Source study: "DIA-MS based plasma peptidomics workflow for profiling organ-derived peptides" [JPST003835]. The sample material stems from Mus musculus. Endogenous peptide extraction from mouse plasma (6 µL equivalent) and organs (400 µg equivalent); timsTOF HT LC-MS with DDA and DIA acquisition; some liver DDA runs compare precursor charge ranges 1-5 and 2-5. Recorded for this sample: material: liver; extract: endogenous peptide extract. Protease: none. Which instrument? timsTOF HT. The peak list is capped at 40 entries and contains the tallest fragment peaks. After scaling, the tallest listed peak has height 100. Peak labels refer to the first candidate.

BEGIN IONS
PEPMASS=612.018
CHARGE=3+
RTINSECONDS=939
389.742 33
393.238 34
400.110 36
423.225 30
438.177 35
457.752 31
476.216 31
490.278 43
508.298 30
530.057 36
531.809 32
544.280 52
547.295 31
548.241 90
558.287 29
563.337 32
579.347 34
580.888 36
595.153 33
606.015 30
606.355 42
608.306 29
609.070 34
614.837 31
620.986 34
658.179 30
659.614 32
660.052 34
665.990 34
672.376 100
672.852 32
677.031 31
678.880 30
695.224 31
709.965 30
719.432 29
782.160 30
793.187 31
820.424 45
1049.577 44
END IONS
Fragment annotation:
- y10, 1049.577
- b5, 544.280
- b6 +K, 672.376
- b7 2+ +I, 393.238
- b11 2+, 558.287
- b12 2+ +L, 614.837
- b13 2+ +K, 678.880
- precursor-H2O 3+, 606.015
- precursor-H2O 3+ isotope, 606.355
Top hit: RTQGTKIASDGLKGRVF
Estimated confidence: 90%
Alternative assignments: n/a
Modified residues: none
Molecular formula: C79H136N26O24
Intensity explained: 27%
Bonds covered: 6 of 16
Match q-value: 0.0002
From protein: Small ribosomal subunit protein eS1 (Rps3a, P97351)